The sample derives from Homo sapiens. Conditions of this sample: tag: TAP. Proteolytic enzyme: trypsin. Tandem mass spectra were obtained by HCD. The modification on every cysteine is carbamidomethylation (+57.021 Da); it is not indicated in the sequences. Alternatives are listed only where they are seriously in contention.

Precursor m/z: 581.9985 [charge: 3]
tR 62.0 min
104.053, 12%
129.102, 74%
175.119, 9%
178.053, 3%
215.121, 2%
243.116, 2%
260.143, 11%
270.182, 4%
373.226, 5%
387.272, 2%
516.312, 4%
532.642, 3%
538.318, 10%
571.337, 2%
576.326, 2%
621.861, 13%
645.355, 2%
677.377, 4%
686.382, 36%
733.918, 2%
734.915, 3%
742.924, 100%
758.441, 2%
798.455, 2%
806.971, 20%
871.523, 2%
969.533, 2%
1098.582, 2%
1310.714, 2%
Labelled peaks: 175.119 (y_1) | 387.272 (y_3) | 516.312 (y_4) | 645.355 (y_5) | 758.441 (y_6) | 871.523 (y_7) | 571.337 (y_9(2+)) | 621.861 (y_10(2+)) | 686.382 (y_11(2+)) | 742.924 (y_12(2+)) | 806.971 (y_13(2+)) | 538.318 (y_13(3+)) | 260.143 (b_2) | 373.226 (b_3) | 677.377 (y_11-18(2+)) | 733.918 (y_12-18(2+)) | 798.455 (y_13-17(2+)) | 243.116 (b_2-17) | 576.326 (parent-17(3+)) | 104.053 (immonium M)
Rank 1: MKIETNRLLEELVR, 99%
Mods: none | Elemental formula: C75H134N22O23S | Precursor mass error: +1.4 ppm | Matched intensity: 72% | Species: Homo sapiens | Observed mass: 1742.974 Da | Stretches of unproven order: N6-R7, L12-V13